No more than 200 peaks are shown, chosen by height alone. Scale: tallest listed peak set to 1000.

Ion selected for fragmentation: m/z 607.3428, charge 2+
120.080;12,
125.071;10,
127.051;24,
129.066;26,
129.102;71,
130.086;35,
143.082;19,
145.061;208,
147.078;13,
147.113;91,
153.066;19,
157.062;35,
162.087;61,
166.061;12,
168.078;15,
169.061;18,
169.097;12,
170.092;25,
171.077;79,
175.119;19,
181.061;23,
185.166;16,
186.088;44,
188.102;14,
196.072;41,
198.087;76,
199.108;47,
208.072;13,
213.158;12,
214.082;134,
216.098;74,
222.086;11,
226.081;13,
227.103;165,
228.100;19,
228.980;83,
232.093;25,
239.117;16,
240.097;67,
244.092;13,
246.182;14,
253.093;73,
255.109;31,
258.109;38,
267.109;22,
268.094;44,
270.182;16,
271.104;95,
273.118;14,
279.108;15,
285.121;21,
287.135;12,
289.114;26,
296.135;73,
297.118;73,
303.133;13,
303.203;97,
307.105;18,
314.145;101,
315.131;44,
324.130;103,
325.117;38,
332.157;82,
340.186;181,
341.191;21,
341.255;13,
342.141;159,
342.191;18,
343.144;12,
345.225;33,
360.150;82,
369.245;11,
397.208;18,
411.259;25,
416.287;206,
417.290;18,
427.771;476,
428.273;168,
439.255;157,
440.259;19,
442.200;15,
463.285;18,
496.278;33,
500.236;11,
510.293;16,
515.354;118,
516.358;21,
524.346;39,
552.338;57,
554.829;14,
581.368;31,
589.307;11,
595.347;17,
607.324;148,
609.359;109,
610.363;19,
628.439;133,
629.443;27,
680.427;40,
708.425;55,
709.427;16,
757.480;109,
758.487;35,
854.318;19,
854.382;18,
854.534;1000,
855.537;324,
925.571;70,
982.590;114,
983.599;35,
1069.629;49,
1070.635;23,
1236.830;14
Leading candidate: GSSGAPT(fo)IVLGVK
Confidence: strong
Molecular formula: C53H92N14O18 | Calculated mass: 1212.6714 Da | Explained intensity: 71% | Cleavages seen: 11 of 12 | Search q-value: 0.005 | Observed mass: 1212.671 Da | Residues the ladder does not order: G1-S2
Peak annotations: 127.051 b2-H2O; 129.066 internal GA; 129.102 y1-H2O; 130.086 y1-NH3; 145.061 b2; 147.113 y1; 169.097 internal AP; 185.166 internal IV-CO; 198.087 internal SGA-H2O; 199.108 internal PT(fo)-CO; 213.158 internal IV; 214.082 b3-H2O; 216.098 internal SGA; 227.103 internal PT(fo); 232.093 b3; 246.182 y2; 270.182 internal VLG; 271.104 b4-H2O; 289.114 b4; 303.203 y3; 332.157 a5; 340.186 internal PT(fo)I; 341.191 internal PT(fo)I+i; 342.141 b5-H2O; 343.144 b5-H2O+i; 360.150 b5; 416.287 y4; 417.290 y4+i; 427.771 y8^2; 428.273 y8^2+i; 439.255 internal PT(fo)IV; 440.259 internal PT(fo)IV+i; 463.285 y9^2; 515.354 y5; 516.358 y5+i; 552.338 internal PT(fo)IVL; 609.359 internal PT(fo)IVLG; 610.363 internal PT(fo)IVLG+i; 628.439 y6; 629.443 y6+i; 757.480 y7; 758.487 y7+i; 854.534 y8; 855.537 y8+i; 925.571 y9; 982.590 y10; 983.599 y10+i; 1069.629 y11; 1070.635 y11+i

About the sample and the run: The digest was prepared with trypsin. Recorded with HCD fragmentation (instrument: Orbitrap Exploris 480).